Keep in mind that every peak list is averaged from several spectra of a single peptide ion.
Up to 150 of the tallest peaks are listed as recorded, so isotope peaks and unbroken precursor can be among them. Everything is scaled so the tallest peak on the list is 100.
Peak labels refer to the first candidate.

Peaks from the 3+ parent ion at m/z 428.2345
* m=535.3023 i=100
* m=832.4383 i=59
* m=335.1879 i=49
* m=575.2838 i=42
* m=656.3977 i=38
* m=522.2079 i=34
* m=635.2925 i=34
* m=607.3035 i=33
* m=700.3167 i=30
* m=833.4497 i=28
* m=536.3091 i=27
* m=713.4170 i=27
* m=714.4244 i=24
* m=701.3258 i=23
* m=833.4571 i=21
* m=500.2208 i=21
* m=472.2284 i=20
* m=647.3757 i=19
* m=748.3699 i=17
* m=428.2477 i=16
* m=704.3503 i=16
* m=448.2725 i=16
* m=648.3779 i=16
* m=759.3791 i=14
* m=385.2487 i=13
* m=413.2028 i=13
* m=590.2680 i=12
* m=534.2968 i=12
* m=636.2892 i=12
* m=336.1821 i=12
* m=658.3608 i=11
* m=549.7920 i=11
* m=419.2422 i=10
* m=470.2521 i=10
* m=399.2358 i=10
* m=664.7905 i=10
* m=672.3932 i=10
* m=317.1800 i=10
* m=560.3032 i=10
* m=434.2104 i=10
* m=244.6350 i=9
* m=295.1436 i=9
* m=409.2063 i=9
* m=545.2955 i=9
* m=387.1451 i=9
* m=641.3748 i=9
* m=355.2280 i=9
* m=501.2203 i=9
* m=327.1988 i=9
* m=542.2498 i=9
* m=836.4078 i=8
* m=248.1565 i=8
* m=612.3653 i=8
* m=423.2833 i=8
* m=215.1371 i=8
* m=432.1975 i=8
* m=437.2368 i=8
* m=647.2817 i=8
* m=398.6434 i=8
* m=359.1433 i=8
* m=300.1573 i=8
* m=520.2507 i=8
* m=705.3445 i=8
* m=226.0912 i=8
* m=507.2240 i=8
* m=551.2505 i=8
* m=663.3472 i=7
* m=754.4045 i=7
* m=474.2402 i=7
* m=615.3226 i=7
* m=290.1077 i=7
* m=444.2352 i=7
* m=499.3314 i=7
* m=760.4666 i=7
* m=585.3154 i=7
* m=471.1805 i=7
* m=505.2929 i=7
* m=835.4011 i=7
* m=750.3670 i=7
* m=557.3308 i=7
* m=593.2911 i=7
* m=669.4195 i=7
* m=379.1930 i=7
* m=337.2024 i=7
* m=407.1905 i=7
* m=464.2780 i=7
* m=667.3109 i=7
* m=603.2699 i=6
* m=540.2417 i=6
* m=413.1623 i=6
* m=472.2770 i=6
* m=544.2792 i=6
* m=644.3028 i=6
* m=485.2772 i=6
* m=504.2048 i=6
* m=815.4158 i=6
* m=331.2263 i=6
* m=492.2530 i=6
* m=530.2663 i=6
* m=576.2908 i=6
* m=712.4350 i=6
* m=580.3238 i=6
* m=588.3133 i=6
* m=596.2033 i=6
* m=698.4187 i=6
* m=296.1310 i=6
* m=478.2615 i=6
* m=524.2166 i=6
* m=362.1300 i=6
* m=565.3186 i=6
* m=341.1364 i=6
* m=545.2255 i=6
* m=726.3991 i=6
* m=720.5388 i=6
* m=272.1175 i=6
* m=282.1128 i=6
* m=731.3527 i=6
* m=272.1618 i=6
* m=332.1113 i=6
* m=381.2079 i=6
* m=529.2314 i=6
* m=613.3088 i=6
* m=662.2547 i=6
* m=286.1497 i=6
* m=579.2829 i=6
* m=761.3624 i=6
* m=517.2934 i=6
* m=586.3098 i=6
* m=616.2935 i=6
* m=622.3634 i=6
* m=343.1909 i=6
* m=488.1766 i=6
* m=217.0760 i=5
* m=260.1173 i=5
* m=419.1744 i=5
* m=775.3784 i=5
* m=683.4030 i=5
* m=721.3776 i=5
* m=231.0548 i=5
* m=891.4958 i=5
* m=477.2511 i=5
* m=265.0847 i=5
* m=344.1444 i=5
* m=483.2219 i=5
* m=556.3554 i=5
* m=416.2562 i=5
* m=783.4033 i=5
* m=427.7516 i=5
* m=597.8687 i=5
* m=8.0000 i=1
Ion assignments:
* 535.30 = y5
* 335.19 = y3
* 522.21 = b4
* 635.29 = b5
* 607.30 = a5
* 536.31 = y5 iso1
* 472.23 = int(KDDL)
* 748.37 = b6
* 448.27 = y4
* 636.29 = b5 iso1
* 317.18 = y3-H2O
* 560.30 = y10(2+)
* 409.21 = b7-H2O(2+)
* 248.16 = y2
* 835.40 = b7
* 379.19 = a3
* 407.19 = b3
* 504.20 = b4-H2O
* 731.35 = b6-NH3
* 517.29 = y5-H2O
* 344.14 = int(DDL)
Top hit: YKDDLLSISTK (confident)
Modifications: none; Intensity explained: 26%; Bonds covered: 8 of 10; Residues whose order the peaks leave open: K2-D3, T10-K11

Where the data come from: Organism: Zea mays. Fragmentation technique: CID.